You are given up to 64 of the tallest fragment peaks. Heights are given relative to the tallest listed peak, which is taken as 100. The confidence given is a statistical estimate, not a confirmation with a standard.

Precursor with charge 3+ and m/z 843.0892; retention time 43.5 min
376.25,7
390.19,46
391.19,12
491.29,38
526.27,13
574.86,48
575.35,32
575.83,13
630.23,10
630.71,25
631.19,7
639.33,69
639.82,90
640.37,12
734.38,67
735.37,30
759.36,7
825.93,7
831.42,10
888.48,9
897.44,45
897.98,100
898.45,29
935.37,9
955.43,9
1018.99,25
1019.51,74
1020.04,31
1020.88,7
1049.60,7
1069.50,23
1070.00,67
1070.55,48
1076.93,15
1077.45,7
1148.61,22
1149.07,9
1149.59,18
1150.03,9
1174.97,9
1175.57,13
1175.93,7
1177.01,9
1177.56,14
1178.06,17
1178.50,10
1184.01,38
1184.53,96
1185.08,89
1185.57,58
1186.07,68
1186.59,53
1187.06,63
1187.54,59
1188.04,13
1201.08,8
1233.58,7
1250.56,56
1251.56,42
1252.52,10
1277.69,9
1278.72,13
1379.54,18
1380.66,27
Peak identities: 390.19 y4, 574.86 y9++, 1277.69 y10, 639.82 y10++, 897.44 y16++, 955.43 y17++, 1018.99 y19++, 1076.93 y20++, 376.25 b1, 491.29 b2, 734.38 b5, 935.37 b8, 1250.56 b11, 1379.54 b12, 1070.00 b17++, 1177.56 b20++, 888.48 y16-H2O++, 1148.61 y9 or b19++, 391.19 y4 13C, 735.37 b5 13C, 1251.56 b11 13C
Hits:
1. [TMTpro]-ADGADGSGISDEPGK[TMTpro]GDASGR, confident
Formula: C90[13C]14H169N27[15N]4O41
Precursor error: +0.6 ppm
Matched intensity: 36%
Backbone bonds with an ion: 9 of 20
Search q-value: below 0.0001
Protein: serine-type D-Ala-D-Ala carboxypeptidase (KY5_3489c, A0A291QAI1)
Taxon: Streptomyces formicae
Order not shown by the fragments: G3-A4, G6-G8, I9-D11, P13-D17, A18-G20

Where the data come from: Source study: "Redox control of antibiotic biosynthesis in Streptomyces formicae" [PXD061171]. This one is from Streptomyces formicae. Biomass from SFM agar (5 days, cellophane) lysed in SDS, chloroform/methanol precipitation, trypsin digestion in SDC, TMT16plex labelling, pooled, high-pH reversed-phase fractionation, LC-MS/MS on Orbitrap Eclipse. Recorded for this sample: material: whole-cell biomass; medium: SFM agar; time: 5 days growth. Enzyme: trypsin. Fragmentation by CID; spectra measured on Orbitrap Eclipse. MS2 resolution: low (0.5 m/z tolerance).